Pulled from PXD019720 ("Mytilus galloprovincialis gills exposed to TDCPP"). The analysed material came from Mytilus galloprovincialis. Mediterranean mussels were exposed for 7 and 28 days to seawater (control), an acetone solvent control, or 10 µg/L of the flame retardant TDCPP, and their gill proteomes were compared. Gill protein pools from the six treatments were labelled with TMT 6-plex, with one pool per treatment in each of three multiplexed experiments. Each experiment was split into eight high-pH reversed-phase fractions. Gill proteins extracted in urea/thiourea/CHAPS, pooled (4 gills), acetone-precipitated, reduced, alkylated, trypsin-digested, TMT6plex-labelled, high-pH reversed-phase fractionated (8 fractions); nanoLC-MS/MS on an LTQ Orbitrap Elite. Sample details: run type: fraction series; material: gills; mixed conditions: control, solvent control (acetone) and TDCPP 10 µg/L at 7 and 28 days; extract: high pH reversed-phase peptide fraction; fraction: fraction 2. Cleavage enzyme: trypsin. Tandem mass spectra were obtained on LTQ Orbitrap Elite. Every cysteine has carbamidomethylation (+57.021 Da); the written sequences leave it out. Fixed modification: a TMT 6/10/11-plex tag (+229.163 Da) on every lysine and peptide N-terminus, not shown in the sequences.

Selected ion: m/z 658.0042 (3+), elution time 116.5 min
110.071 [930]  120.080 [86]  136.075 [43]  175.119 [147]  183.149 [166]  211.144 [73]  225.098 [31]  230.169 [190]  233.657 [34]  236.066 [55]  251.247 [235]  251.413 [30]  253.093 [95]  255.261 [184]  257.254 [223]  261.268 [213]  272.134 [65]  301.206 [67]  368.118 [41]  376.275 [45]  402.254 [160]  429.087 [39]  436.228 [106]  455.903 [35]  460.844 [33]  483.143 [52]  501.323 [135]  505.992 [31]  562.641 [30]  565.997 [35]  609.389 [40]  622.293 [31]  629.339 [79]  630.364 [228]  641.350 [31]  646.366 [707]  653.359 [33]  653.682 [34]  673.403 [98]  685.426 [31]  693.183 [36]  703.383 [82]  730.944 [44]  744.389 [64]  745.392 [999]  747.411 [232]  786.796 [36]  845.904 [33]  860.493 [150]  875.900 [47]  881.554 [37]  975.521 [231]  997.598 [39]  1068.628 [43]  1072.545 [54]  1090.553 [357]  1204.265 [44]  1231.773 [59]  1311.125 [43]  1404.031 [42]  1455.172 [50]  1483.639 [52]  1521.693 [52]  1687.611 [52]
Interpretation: ATVEDHDDLTPIFNR
Reliability: 99%
Precursor mass error: +0.4 ppm
Matched intensity: 69%
Bonds covered: 12 of 14
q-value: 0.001
Precursor neutral mass: 1970.991 Da
Annotation: 745.392 is b5, 110.071 is imm. H, 646.366 is y5, 1090.553 is y9, 747.411 is y6, 975.521 is y8, 630.364 is b4, 230.169 is intact tag, 183.149 is internal-PI-CO, 402.254 is b2, 860.493 is y7, 175.119 is y1, 501.323 is b3, 436.228 is y3, 253.093 is internal-DH, 120.080 is imm. F, 629.339 is y5-NH3, 211.144 is internal-PI, 301.206 is b1, 272.134 is y2-NH3, 1072.545 is y9-H2O, 483.143 is internal-DHDD, 368.118 is internal-DHD, 225.098 is internal-DH-CO